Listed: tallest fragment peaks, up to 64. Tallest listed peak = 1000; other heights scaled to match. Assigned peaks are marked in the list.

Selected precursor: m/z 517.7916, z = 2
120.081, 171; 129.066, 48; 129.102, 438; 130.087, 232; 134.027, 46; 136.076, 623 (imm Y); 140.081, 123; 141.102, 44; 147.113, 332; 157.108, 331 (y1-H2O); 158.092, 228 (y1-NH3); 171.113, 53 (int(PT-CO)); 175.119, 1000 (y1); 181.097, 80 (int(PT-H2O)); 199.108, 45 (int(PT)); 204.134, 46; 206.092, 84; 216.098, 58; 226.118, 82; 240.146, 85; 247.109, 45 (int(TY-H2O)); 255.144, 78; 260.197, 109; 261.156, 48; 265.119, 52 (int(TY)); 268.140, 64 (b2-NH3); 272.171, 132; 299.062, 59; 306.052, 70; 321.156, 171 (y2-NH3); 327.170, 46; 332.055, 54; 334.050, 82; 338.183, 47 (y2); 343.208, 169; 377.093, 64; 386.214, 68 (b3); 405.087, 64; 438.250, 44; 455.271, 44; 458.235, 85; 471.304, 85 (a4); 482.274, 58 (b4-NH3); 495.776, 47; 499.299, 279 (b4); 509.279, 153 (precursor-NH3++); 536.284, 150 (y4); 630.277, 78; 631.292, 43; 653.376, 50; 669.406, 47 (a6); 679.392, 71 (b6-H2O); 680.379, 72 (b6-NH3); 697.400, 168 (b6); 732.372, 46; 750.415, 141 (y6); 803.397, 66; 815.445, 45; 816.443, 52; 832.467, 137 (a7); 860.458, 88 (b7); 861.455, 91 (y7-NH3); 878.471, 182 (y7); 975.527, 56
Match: RQTLPTYR (prob. 0.99)
PTMs: none | Calculated monoisotopic mass: 1033.5669 Da | Precursor error: +1.7 ppm | From protein: Undifferentiated embryonic cell transcription factor 1 (Utf1, Q6J1H4) | Position in protein: 89-96 | Species: Mus musculus | Measured neutral mass: 1033.569 Da | Residues whose order the peaks leave open: P5-T6

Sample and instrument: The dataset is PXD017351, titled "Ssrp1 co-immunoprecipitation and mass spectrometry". The sample was taken from Mus musculus. Anti-HA magnetic bead immunoprecipitation from cell lysates, SDS elution, SDS-PAGE, digestion and labelling; EASY-nLC 1200 coupled to Q Exactive HF-X; searched with Proteome Discoverer 2.2. The sample: strain: E14 embryonic stem cells; material: cells; treatment: bait: 3HA-Ssrp1; extract: anti-HA immunoprecipitation. Protease for the digest: trypsin. Fragmented using HCD.